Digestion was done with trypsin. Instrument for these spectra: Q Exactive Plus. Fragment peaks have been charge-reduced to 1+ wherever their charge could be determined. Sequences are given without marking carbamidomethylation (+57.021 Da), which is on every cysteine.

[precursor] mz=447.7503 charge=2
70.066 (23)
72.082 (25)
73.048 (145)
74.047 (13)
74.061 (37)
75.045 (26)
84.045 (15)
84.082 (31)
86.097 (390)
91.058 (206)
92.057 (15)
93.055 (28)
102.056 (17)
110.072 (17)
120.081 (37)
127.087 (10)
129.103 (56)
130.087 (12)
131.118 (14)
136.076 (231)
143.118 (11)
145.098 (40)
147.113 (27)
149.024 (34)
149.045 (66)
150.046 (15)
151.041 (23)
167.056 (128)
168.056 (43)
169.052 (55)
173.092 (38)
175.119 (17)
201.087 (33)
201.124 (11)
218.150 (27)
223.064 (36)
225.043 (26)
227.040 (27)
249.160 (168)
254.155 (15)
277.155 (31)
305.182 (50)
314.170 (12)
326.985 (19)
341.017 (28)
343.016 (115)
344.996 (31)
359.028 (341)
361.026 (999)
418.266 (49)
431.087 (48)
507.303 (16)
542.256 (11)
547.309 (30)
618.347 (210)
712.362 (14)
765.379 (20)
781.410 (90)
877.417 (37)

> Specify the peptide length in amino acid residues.
Residues: 8.

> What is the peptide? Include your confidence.
LYAELSAK (0.99)

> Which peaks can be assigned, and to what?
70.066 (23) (unknown)
72.082 (25) (unknown)
73.048 (145) (unknown)
74.047 (13) (unknown)
74.061 (37) (unknown)
75.045 (26) (unknown)
84.045 (15) (E-H2O immonium)
84.082 (31) (K-NH3 immonium)
86.097 (390) (L/I immonium)
91.058 (206) (unknown)
92.057 (15) (unknown)
93.055 (28) (unknown)
102.056 (17) (E immonium)
110.072 (17) (unknown)
120.081 (37) (unknown)
127.087 (10) (unknown)
129.103 (56) (y1-H2O+)
130.087 (12) (y1-NH3+)
131.118 (14) (unknown)
136.076 (231) (Y immonium)
143.118 (11) (unknown)
145.098 (40) (unknown)
147.113 (27) (y1+)
149.024 (34) (unknown)
149.045 (66) (unknown)
150.046 (15) (unknown)
151.041 (23) (unknown)
167.056 (128) (unknown)
168.056 (43) (unknown)
169.052 (55) (unknown)
173.092 (38) (unknown)
175.119 (17) (unknown)
201.087 (33) (unknown)
201.124 (11) (y2-NH3+)
218.150 (27) (y2+)
223.064 (36) (unknown)
225.043 (26) (unknown)
227.040 (27) (unknown)
249.160 (168) (a2+)
254.155 (15) (unknown)
277.155 (31) (b2+)
305.182 (50) (y3+)
314.170 (12) (int AEL)
326.985 (19) (unknown)
341.017 (28) (unknown)
343.016 (115) (unknown)
344.996 (31) (unknown)
359.028 (341) (unknown)
361.026 (999) (unknown)
418.266 (49) (y4+)
431.087 (48) (unknown)
507.303 (16) (unknown)
542.256 (11) (unknown)
547.309 (30) (y5+)
618.347 (210) (y6+)
712.362 (14) (unknown)
765.379 (20) (unknown)
781.410 (90) (y7+)
877.417 (37) (unknown)

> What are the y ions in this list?
y1, y2, y3, y4, y5, y6 and y7.

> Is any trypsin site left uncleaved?
Zero.

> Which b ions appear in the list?
b2.

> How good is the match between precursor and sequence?
The m/z should be 447.7502 in theory, so the error is +0.2 ppm.